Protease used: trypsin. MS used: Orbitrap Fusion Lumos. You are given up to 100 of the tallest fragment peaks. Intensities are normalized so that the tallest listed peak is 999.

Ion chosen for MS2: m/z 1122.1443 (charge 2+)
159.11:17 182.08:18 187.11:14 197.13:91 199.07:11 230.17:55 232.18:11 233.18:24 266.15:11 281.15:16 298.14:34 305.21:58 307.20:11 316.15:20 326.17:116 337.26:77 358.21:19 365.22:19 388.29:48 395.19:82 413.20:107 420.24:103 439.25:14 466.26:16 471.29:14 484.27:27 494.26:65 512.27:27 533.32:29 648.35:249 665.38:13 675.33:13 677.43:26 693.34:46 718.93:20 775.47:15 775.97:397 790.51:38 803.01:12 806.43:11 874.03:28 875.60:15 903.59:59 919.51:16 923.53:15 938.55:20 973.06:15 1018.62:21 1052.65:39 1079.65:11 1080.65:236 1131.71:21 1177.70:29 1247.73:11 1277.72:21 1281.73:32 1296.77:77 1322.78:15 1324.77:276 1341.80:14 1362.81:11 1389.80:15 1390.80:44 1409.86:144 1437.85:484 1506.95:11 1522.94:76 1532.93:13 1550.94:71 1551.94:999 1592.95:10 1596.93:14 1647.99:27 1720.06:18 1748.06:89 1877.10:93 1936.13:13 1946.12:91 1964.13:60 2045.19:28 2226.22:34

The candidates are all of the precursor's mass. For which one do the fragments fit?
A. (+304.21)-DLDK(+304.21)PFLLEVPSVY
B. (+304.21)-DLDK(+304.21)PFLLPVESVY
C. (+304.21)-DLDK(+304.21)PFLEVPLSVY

B, i.e. (+304.21)-DLDK(+304.21)PFLLPVESVY. Compare the matched b and y ions: 15 for A, 17 for B and 12 for C.

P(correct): 0.99
Peaks accounted for: 159.11 -> SV-CO internal; 182.08 -> y1; 187.11 -> SV internal; 197.13 -> PV internal; 281.15 -> y2; 298.14 -> VES-H2O internal; 305.21 -> whole tag; 316.15 -> VES internal; 326.17 -> PVE internal; 358.21 -> PFL internal; 413.20 -> PVES internal; 420.24 -> b1; 439.25 -> LPVE internal; 471.29 -> PFLL internal; 512.27 -> PVESV internal; 533.32 -> b2; 648.35 -> b3; 675.33 -> y6-H2O; 677.43 -> K(+304.21)PF internal; 693.34 -> y6; 775.97 -> b8 2+; 790.51 -> K(+304.21)PFL internal; 806.43 -> y7; 874.03 -> b10 2+; 919.51 -> y8; 938.55 -> b11 2+; 973.06 -> b12-H2O 2+; 1052.65 -> a4; 1080.65 -> b4; 1177.70 -> b5; 1296.77 -> a6; 1324.77 -> b6; 1409.86 -> a7; 1437.85 -> b7; 1522.94 -> a8; 1532.93 -> b8-H2O; 1550.94 -> b8; 1647.99 -> b9